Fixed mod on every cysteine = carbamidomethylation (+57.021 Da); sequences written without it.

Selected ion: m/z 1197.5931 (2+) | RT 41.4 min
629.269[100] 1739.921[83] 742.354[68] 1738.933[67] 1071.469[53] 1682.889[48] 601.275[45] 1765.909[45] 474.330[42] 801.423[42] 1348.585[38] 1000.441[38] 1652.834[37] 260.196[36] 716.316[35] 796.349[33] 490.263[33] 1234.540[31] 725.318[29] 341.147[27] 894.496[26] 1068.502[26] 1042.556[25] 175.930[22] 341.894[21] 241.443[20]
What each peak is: y2 +LK at 260.196, y4 +TL at 474.330, y15 at 1652.834, y16 +I at 1765.909, b6 at 629.269, b7 +I at 742.354, b9 +EE at 1000.441, b10 +A at 1071.469, b11 +Y at 1234.540, b12 +N at 1348.585, b13^2 +T at 725.318, b15^2 +AA at 796.349, b13-18^2 at 716.316, a6 at 601.275
Putative peptide: FGSAEHIEEAYNTAAESITLLK
P(correct): 0.90
PTMs: none
Theoretical neutral mass: 2393.1751 Da
Mass error: -1.4 ppm
Cleavages seen: 10 of 21
Protein's organism: Flavobacterium johnsoniae
Residues the ladder does not order: F1-H6, E16-I18, T19-L20, L21-K22

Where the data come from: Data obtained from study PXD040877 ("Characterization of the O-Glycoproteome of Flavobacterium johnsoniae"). Sample source (organism): Flavobacterium johnsoniae UW101. The protease here was trypsin. Mass spectrometer: Orbitrap Fusion Lumos.